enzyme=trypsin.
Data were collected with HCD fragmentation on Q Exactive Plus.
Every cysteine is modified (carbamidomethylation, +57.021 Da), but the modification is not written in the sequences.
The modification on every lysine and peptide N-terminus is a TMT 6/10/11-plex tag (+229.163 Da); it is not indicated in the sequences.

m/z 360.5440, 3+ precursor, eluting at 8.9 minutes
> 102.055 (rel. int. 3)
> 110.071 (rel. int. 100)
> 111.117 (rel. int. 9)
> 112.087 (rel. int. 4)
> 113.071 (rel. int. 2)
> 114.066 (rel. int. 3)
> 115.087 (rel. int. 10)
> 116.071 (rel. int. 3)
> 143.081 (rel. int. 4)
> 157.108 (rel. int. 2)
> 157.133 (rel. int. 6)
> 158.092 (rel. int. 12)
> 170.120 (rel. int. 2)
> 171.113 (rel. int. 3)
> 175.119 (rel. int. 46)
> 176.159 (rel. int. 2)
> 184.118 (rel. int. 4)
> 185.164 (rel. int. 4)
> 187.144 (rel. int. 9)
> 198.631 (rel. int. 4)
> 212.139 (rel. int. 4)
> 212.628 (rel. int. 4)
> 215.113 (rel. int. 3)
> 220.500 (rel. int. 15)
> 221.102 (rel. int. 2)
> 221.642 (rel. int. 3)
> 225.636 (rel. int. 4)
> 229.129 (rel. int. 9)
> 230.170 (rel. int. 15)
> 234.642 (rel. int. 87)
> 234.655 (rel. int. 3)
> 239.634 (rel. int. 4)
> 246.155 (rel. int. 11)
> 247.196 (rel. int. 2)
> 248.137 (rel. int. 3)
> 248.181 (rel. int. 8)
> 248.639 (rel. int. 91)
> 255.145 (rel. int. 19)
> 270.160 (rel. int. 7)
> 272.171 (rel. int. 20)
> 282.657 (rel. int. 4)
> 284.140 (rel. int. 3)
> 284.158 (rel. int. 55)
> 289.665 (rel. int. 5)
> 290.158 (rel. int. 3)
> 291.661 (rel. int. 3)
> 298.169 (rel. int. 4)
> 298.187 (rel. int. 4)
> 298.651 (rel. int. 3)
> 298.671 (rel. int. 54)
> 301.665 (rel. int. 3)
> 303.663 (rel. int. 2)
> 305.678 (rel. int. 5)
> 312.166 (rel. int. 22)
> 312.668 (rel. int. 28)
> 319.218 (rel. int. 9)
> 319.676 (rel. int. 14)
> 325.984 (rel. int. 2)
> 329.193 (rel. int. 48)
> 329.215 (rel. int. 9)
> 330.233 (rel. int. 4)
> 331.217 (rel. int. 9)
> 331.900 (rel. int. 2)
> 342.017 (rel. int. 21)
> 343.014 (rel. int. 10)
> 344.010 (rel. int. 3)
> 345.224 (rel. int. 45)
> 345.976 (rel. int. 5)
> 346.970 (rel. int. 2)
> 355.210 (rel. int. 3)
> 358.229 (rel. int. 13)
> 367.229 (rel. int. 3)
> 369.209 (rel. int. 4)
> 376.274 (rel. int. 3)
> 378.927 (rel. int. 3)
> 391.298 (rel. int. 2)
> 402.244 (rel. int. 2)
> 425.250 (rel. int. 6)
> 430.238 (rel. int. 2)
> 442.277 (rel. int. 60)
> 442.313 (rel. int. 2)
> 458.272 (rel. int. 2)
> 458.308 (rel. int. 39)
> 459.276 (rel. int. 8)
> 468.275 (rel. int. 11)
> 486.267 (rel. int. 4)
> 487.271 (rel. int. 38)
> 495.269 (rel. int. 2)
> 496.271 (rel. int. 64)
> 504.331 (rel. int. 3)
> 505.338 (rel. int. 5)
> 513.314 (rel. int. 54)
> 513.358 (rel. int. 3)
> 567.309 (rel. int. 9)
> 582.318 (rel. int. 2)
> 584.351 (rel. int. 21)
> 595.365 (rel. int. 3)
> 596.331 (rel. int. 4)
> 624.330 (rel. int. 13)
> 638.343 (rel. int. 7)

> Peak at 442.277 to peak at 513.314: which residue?
Between the peaks lies a gap of 71.037, matching alanine (A), for which the residue mass is 71.037.

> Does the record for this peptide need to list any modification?
Nope.

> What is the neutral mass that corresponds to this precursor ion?
M = (m/z − 1.00728) × 3 = 1078.610 Da.

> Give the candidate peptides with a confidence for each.
EHAALGPR [99%]

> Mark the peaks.
102.06,imm E
110.07,imm H
112.09,imm R-NH3
115.09,AA-CO internal
143.08,AA internal
157.11,y1-H2O
158.09,y1-NH3
171.11,LG internal
175.12,y1
221.64,y4 2+
230.17,intact tag
239.63,b2-H2O 2+
248.64,b2 2+
255.15,y2-NH3
272.17,y2
284.16,b3 2+
312.17,y3-NH3
319.68,b4 2+
329.19,y3
331.22,a1
425.25,y4-NH3
442.28,y4
468.28,a2
496.27,b2
513.31,y5
567.31,b3
584.35,y6
638.34,b4
Likely co-fragmented peptide: QEHLVAR (3+, m/z 361.22): y2 246.16, y3 345.22, y4 458.31, b2 487.27, y5 595.37, b3 624.33